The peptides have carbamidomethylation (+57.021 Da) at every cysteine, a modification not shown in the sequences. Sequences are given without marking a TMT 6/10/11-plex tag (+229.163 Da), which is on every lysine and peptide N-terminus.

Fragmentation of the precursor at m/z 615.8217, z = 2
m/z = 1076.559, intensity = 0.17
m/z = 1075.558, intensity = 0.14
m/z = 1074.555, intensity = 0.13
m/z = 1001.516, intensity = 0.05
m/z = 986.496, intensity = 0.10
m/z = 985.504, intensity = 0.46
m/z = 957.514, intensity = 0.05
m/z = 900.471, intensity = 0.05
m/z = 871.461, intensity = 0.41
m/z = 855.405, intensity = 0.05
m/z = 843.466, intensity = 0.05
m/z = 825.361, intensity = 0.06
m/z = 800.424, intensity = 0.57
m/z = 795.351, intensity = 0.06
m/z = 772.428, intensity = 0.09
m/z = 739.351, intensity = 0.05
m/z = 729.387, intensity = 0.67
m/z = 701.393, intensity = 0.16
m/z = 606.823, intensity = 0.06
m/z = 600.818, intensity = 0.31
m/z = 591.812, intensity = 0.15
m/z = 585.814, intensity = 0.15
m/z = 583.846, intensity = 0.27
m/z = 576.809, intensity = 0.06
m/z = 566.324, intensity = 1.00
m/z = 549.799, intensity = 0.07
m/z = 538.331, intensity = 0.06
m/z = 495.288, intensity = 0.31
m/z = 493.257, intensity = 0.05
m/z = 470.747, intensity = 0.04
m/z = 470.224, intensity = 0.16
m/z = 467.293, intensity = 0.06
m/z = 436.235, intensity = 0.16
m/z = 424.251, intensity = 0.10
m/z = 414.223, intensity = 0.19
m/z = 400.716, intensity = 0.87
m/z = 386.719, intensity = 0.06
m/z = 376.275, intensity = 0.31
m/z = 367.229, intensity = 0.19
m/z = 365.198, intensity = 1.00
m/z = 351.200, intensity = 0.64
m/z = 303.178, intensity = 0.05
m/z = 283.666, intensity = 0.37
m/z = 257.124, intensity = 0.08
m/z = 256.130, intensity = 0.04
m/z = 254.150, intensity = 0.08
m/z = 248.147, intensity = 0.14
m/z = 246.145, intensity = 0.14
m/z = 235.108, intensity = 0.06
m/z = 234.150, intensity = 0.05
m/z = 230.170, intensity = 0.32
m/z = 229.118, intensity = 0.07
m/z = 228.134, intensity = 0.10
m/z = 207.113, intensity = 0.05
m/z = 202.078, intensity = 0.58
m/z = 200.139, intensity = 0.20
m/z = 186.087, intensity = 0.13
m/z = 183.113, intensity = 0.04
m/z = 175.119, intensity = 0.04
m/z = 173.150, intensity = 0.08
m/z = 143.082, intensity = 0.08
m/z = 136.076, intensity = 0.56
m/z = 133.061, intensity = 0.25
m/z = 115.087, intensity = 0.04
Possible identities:
1) HGAAYAANLN (confidence 90%)
PTMs: only the fixed ones | Chemical formula: C51[13C]4H84N15[15N]O16 | Error: -5.5 ppm | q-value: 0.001 | Protein: Superoxide dismutase (EG352_16895, A0A1Z3W7F0) | Residues whose order the peaks leave open: none
Marked peaks:
ion	m/z
internal AA-CO	115.09
y_1	133.06
imm(Y)	136.08
internal AA	143.08
internal AN	186.09
internal AY-CO	207.11
y_2-H2O	228.13
y_2-NH3	229.12
intact tag	230.17
internal AY	235.11
y_2	246.15
internal AAN	257.12
b_5++	365.20
b_1	367.23
b_6++	400.72
b_2	424.25
b_7++	436.24
a_3	467.29
b_8++	493.26
b_3	495.29
a_4	538.33
b_9++	549.80
b_4	566.32
precursor-H2O++	606.82
a_5	701.39
b_5	729.39
a_6	772.43
b_6	800.42
a_7	843.47
b_7	871.46
a_8	957.51
b_8	985.50

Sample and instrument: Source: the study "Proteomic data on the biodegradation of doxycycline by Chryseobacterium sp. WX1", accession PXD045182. The analysed material came from Chryseobacterium sp. P567. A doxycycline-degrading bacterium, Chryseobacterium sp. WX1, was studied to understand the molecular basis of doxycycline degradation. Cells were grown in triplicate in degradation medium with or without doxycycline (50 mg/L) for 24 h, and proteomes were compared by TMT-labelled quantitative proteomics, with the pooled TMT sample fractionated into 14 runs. Digestion protease: trypsin. MS instrument: Orbitrap Exploris 480 | fragmentation: HCD.